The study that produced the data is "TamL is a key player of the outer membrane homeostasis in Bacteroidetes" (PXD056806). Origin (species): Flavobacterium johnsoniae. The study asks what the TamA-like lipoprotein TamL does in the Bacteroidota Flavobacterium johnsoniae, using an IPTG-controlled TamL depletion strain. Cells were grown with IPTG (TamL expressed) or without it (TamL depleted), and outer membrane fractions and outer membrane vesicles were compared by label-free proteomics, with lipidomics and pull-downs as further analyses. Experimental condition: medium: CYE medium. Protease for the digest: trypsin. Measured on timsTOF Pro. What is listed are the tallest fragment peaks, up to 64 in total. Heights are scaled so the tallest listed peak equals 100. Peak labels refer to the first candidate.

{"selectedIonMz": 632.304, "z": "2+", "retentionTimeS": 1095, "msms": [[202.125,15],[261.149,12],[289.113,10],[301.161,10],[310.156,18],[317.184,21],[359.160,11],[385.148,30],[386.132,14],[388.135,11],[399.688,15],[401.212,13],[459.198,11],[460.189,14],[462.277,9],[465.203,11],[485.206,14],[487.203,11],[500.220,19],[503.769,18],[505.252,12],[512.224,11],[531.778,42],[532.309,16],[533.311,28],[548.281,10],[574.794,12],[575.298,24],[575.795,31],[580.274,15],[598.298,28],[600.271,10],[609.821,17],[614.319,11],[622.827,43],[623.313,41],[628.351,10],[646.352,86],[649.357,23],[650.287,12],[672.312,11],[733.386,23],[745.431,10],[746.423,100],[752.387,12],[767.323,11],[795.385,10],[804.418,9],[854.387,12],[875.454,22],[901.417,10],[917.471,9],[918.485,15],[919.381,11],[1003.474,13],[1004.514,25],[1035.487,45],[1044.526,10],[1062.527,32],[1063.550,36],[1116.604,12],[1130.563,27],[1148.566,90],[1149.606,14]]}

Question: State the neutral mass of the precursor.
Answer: The value is 1262.593 Da, the product of (m/z − 1.00728) and 2.

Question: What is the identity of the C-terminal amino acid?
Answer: Lysine, symbol K.

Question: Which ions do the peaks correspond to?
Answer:
y5: 532.309
y7 +NS: 733.386
y8 +A: 804.418
y9 +A: 875.454
y10 +C[Carbamidomethyl]: 1035.487
y11 +L: 1148.566
y11²⁺: 574.794
b4: 460.189
y11-H2O: 1130.563

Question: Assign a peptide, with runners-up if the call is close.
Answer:
- DLC[Carbamidomethyl]AANSNAVTK, confident

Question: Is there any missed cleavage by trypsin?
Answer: It has none.

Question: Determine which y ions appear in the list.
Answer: y5, y7, y8, y9, y10 and y11.